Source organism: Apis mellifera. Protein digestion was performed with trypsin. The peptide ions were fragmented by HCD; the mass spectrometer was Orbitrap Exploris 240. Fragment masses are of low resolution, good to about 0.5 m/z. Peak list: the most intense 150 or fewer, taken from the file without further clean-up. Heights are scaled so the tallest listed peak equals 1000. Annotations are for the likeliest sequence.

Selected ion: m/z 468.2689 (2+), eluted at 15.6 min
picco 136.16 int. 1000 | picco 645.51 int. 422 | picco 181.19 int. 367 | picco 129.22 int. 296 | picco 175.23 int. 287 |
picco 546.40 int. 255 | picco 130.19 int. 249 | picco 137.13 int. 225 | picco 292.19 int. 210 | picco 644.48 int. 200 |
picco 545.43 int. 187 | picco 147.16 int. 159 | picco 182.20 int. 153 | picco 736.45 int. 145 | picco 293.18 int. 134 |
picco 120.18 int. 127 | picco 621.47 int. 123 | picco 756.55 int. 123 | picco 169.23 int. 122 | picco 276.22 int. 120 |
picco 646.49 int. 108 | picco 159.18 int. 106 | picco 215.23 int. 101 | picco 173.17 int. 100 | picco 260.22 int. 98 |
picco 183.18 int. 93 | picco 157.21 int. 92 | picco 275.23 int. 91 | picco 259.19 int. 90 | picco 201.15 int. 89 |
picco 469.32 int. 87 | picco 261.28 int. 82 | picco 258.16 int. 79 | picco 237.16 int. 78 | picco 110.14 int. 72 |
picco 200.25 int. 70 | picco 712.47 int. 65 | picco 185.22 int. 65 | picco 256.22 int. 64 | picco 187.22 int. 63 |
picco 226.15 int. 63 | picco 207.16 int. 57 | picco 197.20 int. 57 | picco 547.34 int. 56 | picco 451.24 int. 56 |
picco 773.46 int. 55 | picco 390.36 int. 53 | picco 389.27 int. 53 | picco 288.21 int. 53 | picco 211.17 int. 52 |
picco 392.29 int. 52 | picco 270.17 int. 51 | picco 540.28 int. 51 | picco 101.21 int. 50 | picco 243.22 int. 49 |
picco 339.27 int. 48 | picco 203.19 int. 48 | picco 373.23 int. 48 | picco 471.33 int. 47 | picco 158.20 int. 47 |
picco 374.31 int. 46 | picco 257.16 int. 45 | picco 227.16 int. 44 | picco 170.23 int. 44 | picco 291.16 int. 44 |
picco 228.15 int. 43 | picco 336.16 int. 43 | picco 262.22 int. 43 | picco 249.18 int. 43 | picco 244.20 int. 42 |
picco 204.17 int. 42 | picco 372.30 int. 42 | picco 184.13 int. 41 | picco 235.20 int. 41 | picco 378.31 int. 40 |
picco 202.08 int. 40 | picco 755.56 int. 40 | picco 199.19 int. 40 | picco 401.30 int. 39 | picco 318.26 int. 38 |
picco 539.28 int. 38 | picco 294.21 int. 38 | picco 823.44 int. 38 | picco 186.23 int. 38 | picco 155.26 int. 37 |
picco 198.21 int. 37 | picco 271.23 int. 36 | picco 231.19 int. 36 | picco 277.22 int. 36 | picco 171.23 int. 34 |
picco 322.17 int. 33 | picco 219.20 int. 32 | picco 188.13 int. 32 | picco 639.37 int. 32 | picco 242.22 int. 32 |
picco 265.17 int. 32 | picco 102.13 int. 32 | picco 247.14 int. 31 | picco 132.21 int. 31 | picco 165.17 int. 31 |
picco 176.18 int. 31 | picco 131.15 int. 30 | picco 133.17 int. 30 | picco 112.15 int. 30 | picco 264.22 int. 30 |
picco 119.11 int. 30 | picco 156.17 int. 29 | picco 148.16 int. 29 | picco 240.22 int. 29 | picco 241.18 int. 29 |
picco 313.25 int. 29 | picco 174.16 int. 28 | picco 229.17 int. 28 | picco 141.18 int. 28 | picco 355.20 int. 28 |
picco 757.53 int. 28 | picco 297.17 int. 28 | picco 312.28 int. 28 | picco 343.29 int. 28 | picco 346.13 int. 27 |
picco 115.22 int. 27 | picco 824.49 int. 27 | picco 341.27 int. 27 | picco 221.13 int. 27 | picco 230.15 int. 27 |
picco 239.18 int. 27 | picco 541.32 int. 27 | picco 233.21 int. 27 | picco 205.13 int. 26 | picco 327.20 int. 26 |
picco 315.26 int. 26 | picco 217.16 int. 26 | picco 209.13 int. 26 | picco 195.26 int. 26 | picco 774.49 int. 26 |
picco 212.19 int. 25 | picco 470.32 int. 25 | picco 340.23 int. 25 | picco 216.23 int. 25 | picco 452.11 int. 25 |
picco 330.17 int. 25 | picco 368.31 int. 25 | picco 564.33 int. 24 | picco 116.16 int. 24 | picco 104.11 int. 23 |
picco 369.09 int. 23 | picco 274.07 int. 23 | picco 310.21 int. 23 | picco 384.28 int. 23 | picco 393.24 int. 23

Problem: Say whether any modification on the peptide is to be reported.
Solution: No.

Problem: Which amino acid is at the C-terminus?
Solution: Arginine, symbol R.

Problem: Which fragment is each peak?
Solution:
175.23,y1 +R
276.22,y2 +T
389.27,y3 +I
545.43,y5 +GV
644.48,y6 +V
292.19,b2 +YQ
157.21,y1-H2O
259.19,y2-NH3
275.23,b2-NH3
373.23,b3-H2O

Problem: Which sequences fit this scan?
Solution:
1. YQVGVITR [0.99]

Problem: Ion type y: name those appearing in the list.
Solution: y1, y2, y3, y5 and y6.

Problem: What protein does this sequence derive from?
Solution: Proteasome subunit beta (411520, A0A7M7R717), residues 239 to 246.

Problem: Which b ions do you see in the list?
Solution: b2.